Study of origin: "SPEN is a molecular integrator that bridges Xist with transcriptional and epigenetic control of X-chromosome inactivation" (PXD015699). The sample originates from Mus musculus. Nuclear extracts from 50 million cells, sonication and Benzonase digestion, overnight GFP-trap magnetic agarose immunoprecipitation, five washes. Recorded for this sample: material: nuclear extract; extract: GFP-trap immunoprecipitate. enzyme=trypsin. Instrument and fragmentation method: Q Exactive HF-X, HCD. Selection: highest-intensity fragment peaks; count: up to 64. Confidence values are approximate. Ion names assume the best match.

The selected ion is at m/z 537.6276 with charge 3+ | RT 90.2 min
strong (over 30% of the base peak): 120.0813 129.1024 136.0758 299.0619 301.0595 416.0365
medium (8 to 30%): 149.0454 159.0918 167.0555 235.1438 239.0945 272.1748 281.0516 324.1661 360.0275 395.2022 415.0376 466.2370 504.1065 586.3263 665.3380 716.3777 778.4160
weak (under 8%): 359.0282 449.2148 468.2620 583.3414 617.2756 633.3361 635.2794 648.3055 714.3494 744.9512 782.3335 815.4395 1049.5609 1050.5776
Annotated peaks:
ion	m/z
imm Y	136.0758
imm W	159.0918
a2	235.1438
y3	395.2022
b3	449.2148
y4	466.2370
b5	633.3361
y6-17	648.3055
y6	665.3380
b6-18	716.3777
y7	778.4160
b7-18	815.4395
y10	1049.5609
What it could be:
#1 VYWIATVIQAAGYR: 0.99
Modifications: none; Elemental formula: C77H115N19O19; Calculated mass: 1609.8617 Da; Mass error: -0.4 ppm; Explained intensity: 32%; Bonds covered: 7 of 13; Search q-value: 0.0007; Protein's organism: Mus musculus; Observed mass: 1609.861 Da; Stretches of unproven order: V1-W3, T6-V7, Q9-A10, G12-R14